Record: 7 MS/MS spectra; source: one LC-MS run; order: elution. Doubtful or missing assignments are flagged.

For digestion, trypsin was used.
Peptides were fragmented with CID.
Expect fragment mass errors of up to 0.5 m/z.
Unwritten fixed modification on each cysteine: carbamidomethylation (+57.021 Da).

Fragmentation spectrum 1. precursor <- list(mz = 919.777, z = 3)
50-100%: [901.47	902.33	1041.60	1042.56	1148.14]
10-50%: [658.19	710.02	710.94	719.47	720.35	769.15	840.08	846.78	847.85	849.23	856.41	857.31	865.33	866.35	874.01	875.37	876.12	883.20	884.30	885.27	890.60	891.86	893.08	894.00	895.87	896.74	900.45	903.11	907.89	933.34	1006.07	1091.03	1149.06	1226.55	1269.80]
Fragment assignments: y8 856.41, y13 2+ 719.47, y16 2+ +TDQ 891.86, y18 2+ +ND 1006.07, y19 2+ +A 1041.60, y20 2+ +V 1091.03, y21 2+ +N 1148.14, y23 2+ +GV 1226.55, y24 2+ +S 1269.80, y25 3+ +M 890.60, b7-NH3 658.19
Potential peptides:
#1 SMSGVNVANDTDQPKQDLPEVSPEAK selected as M+1 | 90%

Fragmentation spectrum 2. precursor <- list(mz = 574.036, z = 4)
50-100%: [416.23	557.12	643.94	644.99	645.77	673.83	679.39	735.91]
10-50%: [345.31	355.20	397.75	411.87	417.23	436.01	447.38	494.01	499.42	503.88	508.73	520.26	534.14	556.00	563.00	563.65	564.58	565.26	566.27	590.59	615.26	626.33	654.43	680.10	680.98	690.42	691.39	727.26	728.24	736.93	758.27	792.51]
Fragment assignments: y9 2+ 499.42, y11 2+ +MT 615.26, y12 2+ +G 643.94, y13 2+ +A 679.39, y14 2+ +I 735.91, y15 2+ +I 792.51, y19 3+ 673.83, b3 +ICA 345.31, b6 2+ +NHL 355.20, b7 2+ +I 411.87, b9 2+ +IA 503.88
Potential peptides:
#1 ICANHLIIAGMTVQEHAGNDK selected as M+1 | 99%

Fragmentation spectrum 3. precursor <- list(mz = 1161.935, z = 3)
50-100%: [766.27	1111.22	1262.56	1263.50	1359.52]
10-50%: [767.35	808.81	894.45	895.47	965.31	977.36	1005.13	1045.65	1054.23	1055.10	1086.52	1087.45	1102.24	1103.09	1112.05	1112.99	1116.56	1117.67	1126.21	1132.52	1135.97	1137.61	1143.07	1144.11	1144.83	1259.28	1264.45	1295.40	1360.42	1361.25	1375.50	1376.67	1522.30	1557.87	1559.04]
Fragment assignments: y8 766.27, y9 +Q 894.45, y10 +A 965.31, y13 +PSL 1262.56, y14 +L 1375.50, y23 2+ 1144.83, b21 2+ 1111.22, b25 2+ 1295.40, b26 2+ +Q 1359.52, y8 isotope 767.35, y14 isotope 1376.67
Potential peptides:
#1 VEAEGIPHTYVSSNSFAGYVLPSLAQPGATAPPR | 90%

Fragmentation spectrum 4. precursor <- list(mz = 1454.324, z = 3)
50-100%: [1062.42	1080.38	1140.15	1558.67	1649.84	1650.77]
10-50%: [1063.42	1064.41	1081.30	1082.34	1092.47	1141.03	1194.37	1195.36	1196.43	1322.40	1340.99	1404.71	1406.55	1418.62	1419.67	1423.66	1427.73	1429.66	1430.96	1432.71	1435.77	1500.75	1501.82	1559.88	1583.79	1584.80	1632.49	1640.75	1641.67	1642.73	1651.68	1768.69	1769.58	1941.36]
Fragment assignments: y9 1080.38, y10 +N 1194.37, y11 +Q 1322.40, y27 2+ 1649.84, b11 1062.42, b24 2+ 1340.99, b25 2+ +Q 1404.71, b28 2+ +VMQ 1583.79, b29 2+ +N 1640.75, y23 2+ or a14 1406.55, b11 isotope 1063.42, y9 isotope 1081.30, y10 isotope 1195.36
Potential peptides:
#1 TLHGAPAEEGVPQFDTQQYYSTMQQVMQNPQFMAMAER selected as M+1 | 60%

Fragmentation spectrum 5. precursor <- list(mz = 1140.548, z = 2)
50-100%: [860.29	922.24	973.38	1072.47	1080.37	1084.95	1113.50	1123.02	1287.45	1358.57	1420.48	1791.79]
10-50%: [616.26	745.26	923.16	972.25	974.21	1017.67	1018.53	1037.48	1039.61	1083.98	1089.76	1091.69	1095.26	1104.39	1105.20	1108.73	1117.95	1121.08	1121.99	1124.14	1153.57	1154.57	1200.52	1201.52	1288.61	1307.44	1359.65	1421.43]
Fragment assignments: y5 616.26, y6 +E 745.26, y7 +N(deam) 860.29, y8 +L 973.38, y9 +V 1072.47, y10 +Q 1200.52, y11 +S 1287.45, y12 +A 1358.57, y16 1791.79, y19 2+ +PMF 1083.98, b8 922.24, b10 +AS 1080.37, b12 +QV 1307.44, b13 +L 1420.48, b8 isotope 923.16, y8 isotope 974.21, y11 isotope 1288.61, y12 isotope 1359.65, b13 isotope 1421.43
Potential peptides:
#1 LPMFGCTDASQVLN(deam)ELQEVK | 90%
#2 LPMFGCTDASQVLNELQ(deam)EVK | 5%

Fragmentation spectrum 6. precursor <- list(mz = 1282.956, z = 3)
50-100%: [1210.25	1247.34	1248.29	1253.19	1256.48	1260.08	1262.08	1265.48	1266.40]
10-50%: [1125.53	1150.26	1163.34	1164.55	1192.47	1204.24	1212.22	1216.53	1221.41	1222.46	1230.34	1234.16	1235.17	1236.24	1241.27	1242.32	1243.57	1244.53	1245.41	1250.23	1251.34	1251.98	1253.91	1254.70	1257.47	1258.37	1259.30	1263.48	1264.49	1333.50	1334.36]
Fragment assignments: none
Potential peptides: no reliable match

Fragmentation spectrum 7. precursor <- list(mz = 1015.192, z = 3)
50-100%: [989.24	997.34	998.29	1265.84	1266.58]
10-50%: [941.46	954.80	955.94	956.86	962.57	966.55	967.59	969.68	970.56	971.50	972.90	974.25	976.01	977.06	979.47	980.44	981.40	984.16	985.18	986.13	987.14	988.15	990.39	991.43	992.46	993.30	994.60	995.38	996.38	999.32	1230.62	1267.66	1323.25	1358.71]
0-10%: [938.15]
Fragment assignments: y16 2+ 956.86, y17 2+ +A 992.46, y22 2+ 1265.84
Potential peptides:
#1 EAQAIADDVFALFVSEEVDKVELLYTK selected as M+1 | 55%